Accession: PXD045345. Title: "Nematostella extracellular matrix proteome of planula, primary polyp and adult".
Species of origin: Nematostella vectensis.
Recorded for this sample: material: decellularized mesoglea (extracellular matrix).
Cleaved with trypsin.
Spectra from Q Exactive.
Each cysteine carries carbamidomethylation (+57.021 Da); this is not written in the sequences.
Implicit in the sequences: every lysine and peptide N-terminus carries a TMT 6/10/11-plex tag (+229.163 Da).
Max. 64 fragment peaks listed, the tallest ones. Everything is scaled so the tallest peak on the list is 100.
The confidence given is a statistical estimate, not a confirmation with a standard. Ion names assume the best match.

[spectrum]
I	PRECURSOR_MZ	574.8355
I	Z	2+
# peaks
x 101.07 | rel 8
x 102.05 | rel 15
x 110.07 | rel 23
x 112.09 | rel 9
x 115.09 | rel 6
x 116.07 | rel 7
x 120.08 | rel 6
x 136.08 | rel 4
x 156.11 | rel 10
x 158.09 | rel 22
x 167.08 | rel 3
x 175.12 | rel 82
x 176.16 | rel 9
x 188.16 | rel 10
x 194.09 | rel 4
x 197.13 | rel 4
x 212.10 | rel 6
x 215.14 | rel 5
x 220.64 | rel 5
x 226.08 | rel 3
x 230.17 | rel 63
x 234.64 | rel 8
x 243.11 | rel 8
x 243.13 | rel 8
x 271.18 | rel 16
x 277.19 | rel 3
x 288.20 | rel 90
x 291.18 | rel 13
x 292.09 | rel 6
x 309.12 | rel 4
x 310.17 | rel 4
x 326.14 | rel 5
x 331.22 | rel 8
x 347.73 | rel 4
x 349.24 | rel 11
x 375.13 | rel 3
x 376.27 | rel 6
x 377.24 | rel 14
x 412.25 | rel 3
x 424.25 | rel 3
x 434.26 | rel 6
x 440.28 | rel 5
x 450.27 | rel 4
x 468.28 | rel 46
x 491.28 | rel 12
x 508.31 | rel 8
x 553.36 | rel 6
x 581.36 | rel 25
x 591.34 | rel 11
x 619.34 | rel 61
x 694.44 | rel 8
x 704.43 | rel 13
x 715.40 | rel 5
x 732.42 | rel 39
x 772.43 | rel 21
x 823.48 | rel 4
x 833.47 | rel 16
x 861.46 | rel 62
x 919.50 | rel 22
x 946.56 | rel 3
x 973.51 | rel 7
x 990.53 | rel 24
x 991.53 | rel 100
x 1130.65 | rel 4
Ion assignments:
* 288.20 = y2
* 175.12 = y1
* 230.17 = whole tag
* 861.46 = b6
* 619.34 = b4
* 732.42 = b5
* 158.09 = y1-17
* 772.43 = y7
* 271.18 = y2-17
* 833.47 = a6
* 102.05 = imm. E
* 377.24 = b1
* 704.43 = a5
* 491.28 = b3
* 591.34 = a4
* 349.24 = a1
* 112.09 = imm. R-17
* 101.07 = imm. Q
* 243.13 = int(LE)
* 243.11 = int(GGQ)
* 434.26 = b2
* 120.08 = imm. F
* 715.40 = y6
* 215.14 = int(LE-28)
Sequences that fit: {"FGGQLELR": 0.99}
Calculated monoisotopic mass: 1147.6552 Da
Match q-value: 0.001
Observed mass: 1147.656 Da
Order not fixed by the main ion series: none